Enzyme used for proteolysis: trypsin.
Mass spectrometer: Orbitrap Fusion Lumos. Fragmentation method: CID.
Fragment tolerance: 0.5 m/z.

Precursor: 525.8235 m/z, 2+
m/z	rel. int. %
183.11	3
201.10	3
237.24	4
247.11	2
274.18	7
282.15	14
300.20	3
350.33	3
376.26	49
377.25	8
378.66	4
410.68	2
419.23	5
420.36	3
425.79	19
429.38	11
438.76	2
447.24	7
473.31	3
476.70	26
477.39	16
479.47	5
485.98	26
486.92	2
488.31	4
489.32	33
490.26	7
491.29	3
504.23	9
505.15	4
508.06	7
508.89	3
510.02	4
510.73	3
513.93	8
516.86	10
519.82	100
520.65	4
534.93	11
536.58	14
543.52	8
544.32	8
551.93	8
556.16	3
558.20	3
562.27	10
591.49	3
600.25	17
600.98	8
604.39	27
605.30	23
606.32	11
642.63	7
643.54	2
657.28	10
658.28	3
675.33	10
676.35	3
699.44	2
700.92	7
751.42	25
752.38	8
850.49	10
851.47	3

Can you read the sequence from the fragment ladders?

For the precursor at m/z 525.8235 in charge state 2+, the neutral mass is 1049.632 Da.

Beginning at water plus a proton (19.018), read the y ions from the C-terminus:
y1 376.26: +357.24 = K(+229.16)
y2 489.32: +113.06 = L/I
y3 604.39: +115.07 = D
y4 751.42: +147.03 = F
y5 850.49: +99.07 = V
From the last y ion up to MH+: 200.15 = a gap that could be A + E, or L/I + S, or T + V

Starting from a proton (1.007), the b series reads from the N-terminus:
b2 201.10: +200.09 = a gap that could be A + E, or L/I + S, or T + V
b3 300.20: +99.10 = V
b4 447.24: +147.04 = F
b5 562.27: +115.03 = D
b6 675.33: +113.06 = L/I
From the final b ion to the whole peptide (MH+ minus water): 357.30 = K(+229.16)

That gives [gap 200.09]VFDLK[+229.1629]; these steps do not settle the rest. I and L are not distinguished.

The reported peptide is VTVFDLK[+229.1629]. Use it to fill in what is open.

200.09: VT, 200.116 by calculation
Peptide mass: 1049.632 Da (calculated).

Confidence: 0.99
Annotated peaks: 376.26 y1, 489.32 y2, 604.39 y3, 751.42 y4, 850.49 y5, 425.79 y5²⁺, 201.10 b2, 300.20 b3, 447.24 b4, 562.27 b5, 675.33 b6, 183.11 b2-H2O, 282.15 b3-H2O, 544.32 b5-H2O, 657.28 b6-H2O, 419.23 a4, 516.86 precursor-H2O²⁺, 377.25 y1 isotope, 490.26 y2 isotope, 658.28 b6-H2O isotope, 676.35 b6 isotope, 752.38 y4 isotope, 851.47 y5 isotope